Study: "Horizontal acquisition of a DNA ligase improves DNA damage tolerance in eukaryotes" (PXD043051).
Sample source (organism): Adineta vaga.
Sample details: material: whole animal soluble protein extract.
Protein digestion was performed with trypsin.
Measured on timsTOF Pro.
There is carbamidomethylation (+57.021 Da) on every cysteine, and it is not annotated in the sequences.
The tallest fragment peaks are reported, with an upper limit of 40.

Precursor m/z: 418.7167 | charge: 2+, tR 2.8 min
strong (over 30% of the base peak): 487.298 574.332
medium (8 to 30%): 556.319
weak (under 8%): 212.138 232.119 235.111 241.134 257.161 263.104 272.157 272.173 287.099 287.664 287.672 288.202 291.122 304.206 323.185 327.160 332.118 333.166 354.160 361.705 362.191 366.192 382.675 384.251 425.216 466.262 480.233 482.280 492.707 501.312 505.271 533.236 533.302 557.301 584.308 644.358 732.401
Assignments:
- 272.173: y2
- 487.298: y4
- 574.332: y5
- 287.672: y5(2+)
- 263.104: b2
- 556.319: y5-H2O
- 557.301: y5-NH3
- 332.118: b3-H2O
- 235.111: a2
Rank 1: DFSSKPR
Match confidence: 65%